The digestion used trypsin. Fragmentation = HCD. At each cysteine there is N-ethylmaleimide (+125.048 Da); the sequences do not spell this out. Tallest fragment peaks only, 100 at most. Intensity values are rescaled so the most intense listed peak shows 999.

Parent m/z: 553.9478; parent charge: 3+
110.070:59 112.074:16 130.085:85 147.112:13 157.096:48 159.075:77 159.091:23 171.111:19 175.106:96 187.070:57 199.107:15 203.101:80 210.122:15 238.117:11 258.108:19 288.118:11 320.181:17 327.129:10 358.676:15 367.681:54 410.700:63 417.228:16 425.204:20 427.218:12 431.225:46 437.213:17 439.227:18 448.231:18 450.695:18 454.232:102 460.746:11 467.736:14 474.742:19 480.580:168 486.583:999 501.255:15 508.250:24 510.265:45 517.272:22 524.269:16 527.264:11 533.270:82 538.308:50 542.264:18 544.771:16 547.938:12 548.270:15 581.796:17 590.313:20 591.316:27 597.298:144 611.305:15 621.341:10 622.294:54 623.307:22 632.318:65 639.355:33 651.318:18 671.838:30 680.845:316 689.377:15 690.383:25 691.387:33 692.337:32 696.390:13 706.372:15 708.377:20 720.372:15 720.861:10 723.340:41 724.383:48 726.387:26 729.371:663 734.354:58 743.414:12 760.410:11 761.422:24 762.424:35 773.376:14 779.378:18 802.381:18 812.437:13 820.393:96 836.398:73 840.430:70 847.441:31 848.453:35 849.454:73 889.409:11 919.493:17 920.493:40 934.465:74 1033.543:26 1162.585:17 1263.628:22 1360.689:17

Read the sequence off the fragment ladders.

Charge 3+ and m/z 553.9478 put the neutral mass of the precursor at 1658.822 Da.

y-ion series, C-terminus onward, starting at 19.018 (water plus a proton):
y ion 439.227: +420.209 = a stretch that the mass alone does not identify
y ion 510.265: +71.038 = A
y ion 597.298: +87.033 = S
y ion 734.354: +137.056 = H
y ion 847.441: +113.087 = L/I
y ion 934.465: +87.024 = S
y ion 1033.543: +99.078 = V
y ion 1162.585: +129.042 = E
y ion 1263.628: +101.043 = T
y ion 1360.689: +97.061 = P
Step from the final y ion to the whole peptide (MH+): 299.14 = a stretch that the mass alone does not identify

Result: [299.14]PTEVSLHSA[420.209], incomplete where a mass is shown. Leu and Ile weigh the same, so both are written L.

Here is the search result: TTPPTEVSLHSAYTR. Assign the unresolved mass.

The gap of 299.14 is TTP, calculated 299.148.
The gap of 420.209 is YTR, calculated 420.212.
Peptide mass: 1658.826 Da (calculated).

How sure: high, 99%
Ion assignments:
110.070	Imm-H
175.106	a2
203.101	b2
358.676	y6-H2O(2+)
367.681	y6(2+)
425.204	int PPTE
427.218	int PTEV
439.227	y3
454.232	y12(3+)
467.736	y8(2+)
486.583	y13(3+)
510.265	y4
517.272	y9(2+)
524.269	int PPTEV
547.938	prec-H2O(3+)
548.270	prec-NH3(3+)
581.796	y10(2+)
597.298	y5
611.305	b12(2+)
623.307	y11-H2O(2+)
632.318	y11(2+)
671.838	y12-H2O(2+)
680.845	y12(2+)
720.372	y13-H2O(2+)
720.861	y13-NH3(2+)
729.371	y13(2+)
734.354	y6
847.441	y7
934.465	y8
1033.543	y9
1162.585	y10
1263.628	y11
1360.689	y12